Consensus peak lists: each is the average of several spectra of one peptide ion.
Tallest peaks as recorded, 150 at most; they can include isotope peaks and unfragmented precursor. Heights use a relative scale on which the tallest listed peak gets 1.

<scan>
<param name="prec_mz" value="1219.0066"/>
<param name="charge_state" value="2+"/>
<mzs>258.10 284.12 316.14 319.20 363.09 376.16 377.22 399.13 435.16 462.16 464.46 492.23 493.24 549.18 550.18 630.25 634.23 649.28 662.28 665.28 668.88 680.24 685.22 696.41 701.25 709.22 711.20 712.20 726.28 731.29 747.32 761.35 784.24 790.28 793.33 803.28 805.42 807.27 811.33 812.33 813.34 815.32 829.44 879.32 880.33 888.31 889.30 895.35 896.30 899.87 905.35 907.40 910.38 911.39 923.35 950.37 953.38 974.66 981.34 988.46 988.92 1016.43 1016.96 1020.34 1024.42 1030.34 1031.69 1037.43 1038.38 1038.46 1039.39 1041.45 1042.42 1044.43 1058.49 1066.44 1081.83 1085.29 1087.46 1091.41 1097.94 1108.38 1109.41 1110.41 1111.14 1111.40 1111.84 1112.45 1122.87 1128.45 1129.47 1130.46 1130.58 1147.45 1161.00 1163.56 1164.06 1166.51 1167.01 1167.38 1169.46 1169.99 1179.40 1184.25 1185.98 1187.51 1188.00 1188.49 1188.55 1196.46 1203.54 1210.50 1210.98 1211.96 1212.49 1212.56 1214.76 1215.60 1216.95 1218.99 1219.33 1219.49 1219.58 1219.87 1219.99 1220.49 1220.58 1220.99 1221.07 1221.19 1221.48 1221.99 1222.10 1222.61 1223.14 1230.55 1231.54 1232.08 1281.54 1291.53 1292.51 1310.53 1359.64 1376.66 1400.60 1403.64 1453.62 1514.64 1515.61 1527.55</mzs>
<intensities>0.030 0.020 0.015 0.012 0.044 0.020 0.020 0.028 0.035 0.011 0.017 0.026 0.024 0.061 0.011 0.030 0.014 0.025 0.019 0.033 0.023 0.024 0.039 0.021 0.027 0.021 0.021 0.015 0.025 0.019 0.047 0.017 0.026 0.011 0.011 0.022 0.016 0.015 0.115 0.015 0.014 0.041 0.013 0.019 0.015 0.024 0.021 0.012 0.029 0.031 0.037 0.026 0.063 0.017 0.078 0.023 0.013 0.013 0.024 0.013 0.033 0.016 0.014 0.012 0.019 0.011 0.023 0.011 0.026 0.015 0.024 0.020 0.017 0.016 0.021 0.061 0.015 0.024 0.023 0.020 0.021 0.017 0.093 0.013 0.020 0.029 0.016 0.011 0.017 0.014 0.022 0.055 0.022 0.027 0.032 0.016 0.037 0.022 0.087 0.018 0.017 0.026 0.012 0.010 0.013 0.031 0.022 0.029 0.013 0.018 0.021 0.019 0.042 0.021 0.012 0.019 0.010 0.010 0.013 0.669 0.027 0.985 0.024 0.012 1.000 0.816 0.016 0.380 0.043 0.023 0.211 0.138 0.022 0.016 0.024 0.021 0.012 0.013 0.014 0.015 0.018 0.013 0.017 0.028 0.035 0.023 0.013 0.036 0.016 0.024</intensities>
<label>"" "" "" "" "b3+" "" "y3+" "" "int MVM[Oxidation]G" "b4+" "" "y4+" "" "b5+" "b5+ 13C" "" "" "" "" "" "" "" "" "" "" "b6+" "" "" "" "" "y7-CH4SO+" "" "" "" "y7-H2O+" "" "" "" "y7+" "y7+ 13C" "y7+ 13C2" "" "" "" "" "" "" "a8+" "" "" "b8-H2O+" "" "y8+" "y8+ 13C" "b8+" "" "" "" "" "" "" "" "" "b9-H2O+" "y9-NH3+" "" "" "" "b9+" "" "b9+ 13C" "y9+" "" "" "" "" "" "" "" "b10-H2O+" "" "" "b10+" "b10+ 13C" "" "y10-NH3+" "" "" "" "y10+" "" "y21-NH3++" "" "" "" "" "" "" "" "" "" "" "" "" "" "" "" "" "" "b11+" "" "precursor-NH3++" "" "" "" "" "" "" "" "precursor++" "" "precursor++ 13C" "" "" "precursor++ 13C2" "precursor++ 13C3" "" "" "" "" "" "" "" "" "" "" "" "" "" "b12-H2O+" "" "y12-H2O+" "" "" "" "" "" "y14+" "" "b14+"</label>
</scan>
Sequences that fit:
#1 C[Carbamidomethyl]SDVSC[Carbamidomethyl]TIDASLSMVM[Oxidation]GDDMVK: 0.95
Intensity explained: 60%

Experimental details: Organism: Zea mays. Fragmentation by CID.